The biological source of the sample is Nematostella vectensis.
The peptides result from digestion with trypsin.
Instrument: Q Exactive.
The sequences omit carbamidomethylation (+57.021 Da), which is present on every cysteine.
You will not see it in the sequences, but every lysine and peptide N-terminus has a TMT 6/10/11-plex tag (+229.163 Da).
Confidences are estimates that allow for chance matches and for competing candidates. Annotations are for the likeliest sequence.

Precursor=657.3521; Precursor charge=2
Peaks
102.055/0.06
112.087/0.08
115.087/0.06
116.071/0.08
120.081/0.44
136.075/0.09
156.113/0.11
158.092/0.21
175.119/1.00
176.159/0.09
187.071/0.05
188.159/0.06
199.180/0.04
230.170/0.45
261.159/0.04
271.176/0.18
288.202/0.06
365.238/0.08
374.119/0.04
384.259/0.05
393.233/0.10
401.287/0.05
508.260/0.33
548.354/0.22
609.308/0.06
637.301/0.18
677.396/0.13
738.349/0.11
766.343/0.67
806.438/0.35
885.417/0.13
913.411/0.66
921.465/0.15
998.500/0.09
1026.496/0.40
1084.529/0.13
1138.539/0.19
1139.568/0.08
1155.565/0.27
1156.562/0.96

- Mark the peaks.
  175.119: y1 | 288.202: y2 | 401.287: y3 | 548.354: y4 | 677.396: y5 | 806.438: y6 | 921.465: y7 | 393.233: b1 | 508.260: b2 | 637.301: b3 | 766.343: b4 | 913.411: b5 | 1026.496: b6 | 158.092: y1-NH3 | 271.176: y2-NH3 | 384.259: y3-NH3 | 365.238: a1 | 609.308: a3 | 738.349: a4 | 885.417: a5 | 998.500: a6 | 261.159: int(FL) | 374.119: int(DEE) | 102.055: imm E | 112.087: imm R-NH3 | 120.081: imm F | 136.075: imm Y | 230.170: cleaved tag

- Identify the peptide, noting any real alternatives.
  YDEEFLLR (99%)

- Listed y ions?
  y1, y2, y3, y4, y5, y6 and y7.